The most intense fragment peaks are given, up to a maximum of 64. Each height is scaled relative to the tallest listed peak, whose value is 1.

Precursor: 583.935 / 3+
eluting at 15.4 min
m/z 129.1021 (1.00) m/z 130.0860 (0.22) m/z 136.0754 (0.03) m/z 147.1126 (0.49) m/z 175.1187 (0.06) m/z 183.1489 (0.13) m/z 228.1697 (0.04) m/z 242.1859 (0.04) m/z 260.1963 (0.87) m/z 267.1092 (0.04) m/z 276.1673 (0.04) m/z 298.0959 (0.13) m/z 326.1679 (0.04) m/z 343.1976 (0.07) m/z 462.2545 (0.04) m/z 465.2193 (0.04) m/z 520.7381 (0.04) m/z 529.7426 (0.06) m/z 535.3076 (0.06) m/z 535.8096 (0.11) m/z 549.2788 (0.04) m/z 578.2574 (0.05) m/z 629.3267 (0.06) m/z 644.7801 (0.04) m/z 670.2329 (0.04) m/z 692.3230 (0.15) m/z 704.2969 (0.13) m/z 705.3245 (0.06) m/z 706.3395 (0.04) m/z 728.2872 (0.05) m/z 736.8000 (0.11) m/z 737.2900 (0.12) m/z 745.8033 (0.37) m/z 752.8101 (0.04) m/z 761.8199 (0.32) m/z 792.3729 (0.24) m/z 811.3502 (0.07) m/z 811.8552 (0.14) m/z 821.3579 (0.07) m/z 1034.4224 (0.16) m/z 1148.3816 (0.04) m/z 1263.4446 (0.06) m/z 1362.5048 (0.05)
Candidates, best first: {"KVDSFDEHSNESDIK": "very high, 99%"}
Modifications: none
Elemental formula: C73H112N20O30
Calculated monoisotopic mass: 1748.7853 Da
Explained intensity: 79%
Backbone bonds with an ion: 9 of 14
Protein: Tudor domain-containing protein (NEZAVI_LOCUS13113, A0A9P0HMD9)
Residues: 290-304
Species: Nezara viridula
Measured neutral mass: 1748.783 Da
Marked peaks: 129.10 = y1-H2O | 130.09 = y1-NH3 | 147.11 = y1 | 228.17 = b2 | 242.19 = y2-H2O | 260.20 = y2 | 267.11 = internal-EH | 326.17 = b3-NH3 | 343.20 = b3 | 462.25 = y4 | 465.22 = y8++ | 520.74 = y9-H2O++ | 529.74 = y9++ | 578.26 = precursor-NH3+++ | 644.78 = b11++ | 692.32 = b6 | 704.30 = y12++ | 736.80 = b13-H2O++ | 737.29 = b13-NH3++ | 745.80 = b13++ | 752.81 = y13-H2O++ | 761.82 = y13++ | 792.37 = y7 | 811.35 = y14++ | 821.36 = b7

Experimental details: The sample analysed here came from Nezara viridula. Salivary gland proteomes of two phytophagous stink bugs, the invasive brown marmorated stink bug and the native southern green stink bug, were characterised by LC-MS/MS to compare salivary protein functions relevant to plant-insect interactions. This part of the dataset holds the southern green stink bug sample. Sample details: material: salivary glands; sex and stage: mature female; extract: soluble protein extract, trypsin digest. Digestion: trypsin. Spectra from Q Exactive Plus.